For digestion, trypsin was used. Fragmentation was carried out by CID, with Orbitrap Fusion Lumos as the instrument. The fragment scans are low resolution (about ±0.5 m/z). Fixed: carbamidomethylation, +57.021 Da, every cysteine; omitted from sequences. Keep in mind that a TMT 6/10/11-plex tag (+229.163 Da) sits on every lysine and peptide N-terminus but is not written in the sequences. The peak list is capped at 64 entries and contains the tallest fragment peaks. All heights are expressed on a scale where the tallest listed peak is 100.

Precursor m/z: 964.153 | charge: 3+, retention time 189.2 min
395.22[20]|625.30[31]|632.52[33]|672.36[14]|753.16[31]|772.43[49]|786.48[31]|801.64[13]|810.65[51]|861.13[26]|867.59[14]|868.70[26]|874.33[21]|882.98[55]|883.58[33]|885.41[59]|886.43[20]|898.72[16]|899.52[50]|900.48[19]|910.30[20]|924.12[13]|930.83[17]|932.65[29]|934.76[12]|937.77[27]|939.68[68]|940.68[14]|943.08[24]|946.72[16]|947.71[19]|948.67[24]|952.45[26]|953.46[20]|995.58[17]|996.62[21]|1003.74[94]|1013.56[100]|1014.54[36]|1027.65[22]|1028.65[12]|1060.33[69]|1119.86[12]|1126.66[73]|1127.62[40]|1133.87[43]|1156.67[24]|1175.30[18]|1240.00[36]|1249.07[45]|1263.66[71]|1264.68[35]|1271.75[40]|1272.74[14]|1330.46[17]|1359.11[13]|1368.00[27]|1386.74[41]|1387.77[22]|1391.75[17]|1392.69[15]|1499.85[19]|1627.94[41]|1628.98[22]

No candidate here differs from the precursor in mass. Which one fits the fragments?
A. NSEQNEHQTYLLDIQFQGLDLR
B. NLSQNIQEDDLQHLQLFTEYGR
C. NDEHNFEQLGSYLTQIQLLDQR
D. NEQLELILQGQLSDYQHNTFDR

Chosen: B (NLSQNIQEDDLQHLQLFTEYGR).

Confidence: almost certain, 99%
Interpreted peaks: 395.22 [y(3)], 625.30 [y(5)], 772.43 [y(6)], 885.41 [y(7)], 1013.56 [y(8)], 1126.66 [y(9)], 1263.66 [y(10)], 632.52 [y(10)^2+], 1391.75 [y(11)], 753.16 [y(12)^2+], 810.65 [y(13)^2+], 932.65 [y(15)^2+], 672.36 [b(4)], 786.48 [b(5)], 899.52 [b(6)], 1027.65 [b(7)], 1156.67 [b(8)], 1271.75 [b(9)], 1386.74 [b(10)], 1499.85 [b(11)], 1627.94 [b(12)], 882.98 [b(13)^2+], 939.68 [b(14)^2+], 1003.74 [b(15)^2+], 1060.33 [b(16)^2+], 1133.87 [b(17)^2+], 1249.07 [b(19)^2+], 1330.46 [b(20)^2+], 1359.11 [b(21)^2+], 995.58 [y(8)-18], 801.64 [y(13)-18^2+], 1175.30 [b(18)-18^2+], 996.62 [y(16)^2+ or y(8)-17], 886.43 [y(7) M+1], 900.48 [b(6) M+1], 1014.54 [y(8) M+1], 1028.65 [b(7) M+1], 1127.62 [y(9) M+1], 1264.68 [y(10) M+1], 1272.74 [b(9) M+1], 1387.77 [b(10) M+1], 1392.69 [y(11) M+1], 1628.98 [b(12) M+1]